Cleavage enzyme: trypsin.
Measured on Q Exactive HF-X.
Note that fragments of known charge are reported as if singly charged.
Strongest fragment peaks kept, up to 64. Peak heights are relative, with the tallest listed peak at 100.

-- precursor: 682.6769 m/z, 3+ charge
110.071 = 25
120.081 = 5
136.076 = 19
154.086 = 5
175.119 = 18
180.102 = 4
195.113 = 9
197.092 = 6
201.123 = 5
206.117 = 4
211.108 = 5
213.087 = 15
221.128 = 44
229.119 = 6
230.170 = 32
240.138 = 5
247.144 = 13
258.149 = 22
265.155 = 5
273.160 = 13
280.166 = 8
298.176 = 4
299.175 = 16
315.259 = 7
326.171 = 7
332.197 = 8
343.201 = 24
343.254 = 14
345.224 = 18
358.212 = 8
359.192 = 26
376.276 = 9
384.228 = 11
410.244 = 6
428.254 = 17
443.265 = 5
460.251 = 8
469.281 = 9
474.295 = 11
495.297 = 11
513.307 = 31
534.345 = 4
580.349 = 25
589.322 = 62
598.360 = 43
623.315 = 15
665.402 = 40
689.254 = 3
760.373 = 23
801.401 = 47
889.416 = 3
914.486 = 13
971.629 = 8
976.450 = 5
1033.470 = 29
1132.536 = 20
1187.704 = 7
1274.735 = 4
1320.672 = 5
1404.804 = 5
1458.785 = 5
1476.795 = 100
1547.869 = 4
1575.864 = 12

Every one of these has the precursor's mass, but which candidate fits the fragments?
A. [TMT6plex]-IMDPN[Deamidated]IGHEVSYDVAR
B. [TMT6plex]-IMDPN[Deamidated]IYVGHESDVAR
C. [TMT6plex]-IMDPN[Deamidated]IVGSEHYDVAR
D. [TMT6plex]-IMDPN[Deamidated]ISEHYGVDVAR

C

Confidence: very high
Annotated peaks:
175.119: y1
345.224: y3
460.251: y4
623.315: y5
760.373: y6
889.416: y7
976.450: y8
1033.470: y9
1132.536: y10
343.254: b1
474.295: b2
589.322: b3
801.401: b5
914.486: b6
315.259: a1
326.171: int(PN[Deamidated]I)
110.071: immonium H
136.076: immonium Y
230.170: tag ion